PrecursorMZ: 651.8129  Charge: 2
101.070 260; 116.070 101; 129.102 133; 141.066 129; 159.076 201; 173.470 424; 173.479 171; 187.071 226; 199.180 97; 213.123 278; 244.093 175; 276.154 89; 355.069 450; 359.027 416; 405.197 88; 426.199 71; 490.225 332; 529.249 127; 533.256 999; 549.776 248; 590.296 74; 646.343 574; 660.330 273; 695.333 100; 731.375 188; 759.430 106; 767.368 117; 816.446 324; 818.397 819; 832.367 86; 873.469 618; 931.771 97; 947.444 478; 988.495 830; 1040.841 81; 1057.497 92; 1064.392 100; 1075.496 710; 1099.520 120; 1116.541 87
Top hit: GEQDGGLIGAEEK [0.99]
Modifications: none | Formula: C53H87N15O23 | Precursor mass error: +1.0 ppm | Matched intensity: 47% | From protein: Amyloid beta precursor like protein 2 (APLP2, Q06481) | Species: Homo sapiens | Measured neutral mass: 1301.611 Da | Order not shown by the fragments: G1-E2, G9-A10, E12-K13
Identified fragments: imm(Q) = 101.070, y1-18 = 129.102, a2 = 159.076, b2 = 187.071, internal QD = 244.093, y2 = 276.154, y3 = 405.197, y5 = 533.256, y11-18(2+) = 549.776, y6 = 646.343, y7 = 759.430, y8 = 816.446, y9 = 873.469, y10 = 988.495, y11-17 = 1099.520, y11 = 1116.541
Likely co-fragmented peptide: LLQESAAVGREE/2 at m/z 651.34, with y4 = 490.225, y6 = 660.330, y8 = 818.397, y9 = 947.444, y10 = 1075.496

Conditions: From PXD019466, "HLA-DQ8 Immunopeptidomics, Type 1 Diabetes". Taxon: Homo sapiens. Sample details: material: B lymphoblastoid cells (EBV-transformed), HLA-DQ8 immunopurified peptides; extract: anti-HLA-DQ immunoaffinity, acid elution. Prep note: protease digestion skipped. Acquisition was done on Orbitrap Fusion.